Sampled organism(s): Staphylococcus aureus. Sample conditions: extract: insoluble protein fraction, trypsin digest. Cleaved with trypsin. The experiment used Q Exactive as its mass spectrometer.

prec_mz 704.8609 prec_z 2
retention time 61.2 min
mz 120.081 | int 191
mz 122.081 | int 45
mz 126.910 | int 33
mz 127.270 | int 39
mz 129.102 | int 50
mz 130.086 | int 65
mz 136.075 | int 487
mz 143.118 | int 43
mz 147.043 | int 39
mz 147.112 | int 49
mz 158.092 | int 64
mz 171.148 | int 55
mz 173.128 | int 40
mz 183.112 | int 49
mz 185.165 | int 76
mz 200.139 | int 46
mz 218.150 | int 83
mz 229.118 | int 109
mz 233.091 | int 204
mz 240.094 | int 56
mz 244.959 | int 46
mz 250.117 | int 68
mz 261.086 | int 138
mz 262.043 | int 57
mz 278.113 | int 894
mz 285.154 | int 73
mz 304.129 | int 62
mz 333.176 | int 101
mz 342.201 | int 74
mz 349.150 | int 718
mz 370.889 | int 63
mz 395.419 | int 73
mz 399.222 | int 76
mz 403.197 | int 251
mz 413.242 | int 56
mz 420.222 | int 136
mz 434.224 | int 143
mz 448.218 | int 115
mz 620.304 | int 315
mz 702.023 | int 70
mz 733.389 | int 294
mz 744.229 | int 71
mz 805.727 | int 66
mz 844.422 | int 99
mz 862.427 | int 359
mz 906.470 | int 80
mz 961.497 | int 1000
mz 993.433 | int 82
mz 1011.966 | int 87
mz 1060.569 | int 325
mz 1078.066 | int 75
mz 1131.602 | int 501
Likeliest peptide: YNAVVEIWTDAK
Match probability: 0.99
Not ruled out: none close
PTMs: none
Calculated monoisotopic mass: 1407.7034 Da
Precursor error: +2.7 ppm
Share of listed intensity explained: 75%
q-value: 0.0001
Identified fragments:
  129.10 y(1)-18
  130.09 y(1)-17
  136.08 immonium Y
  147.11 y(1)
  200.14 y(2)-18
  218.15 y(2)
  229.12 internal VE
  250.12 a(2)
  261.09 b(2)-17
  278.11 b(2)
  285.15 internal NAV
  333.18 y(3)
  342.20 internal VEI
  349.15 b(3)
  399.22 internal AVVE
  420.22 a(4)
  434.22 y(4)
  448.22 b(4)
  620.30 y(5)
  733.39 y(6)
  844.42 y(7)-18
  862.43 y(7)
  961.50 y(8)
  1060.57 y(9)
  1131.60 y(10)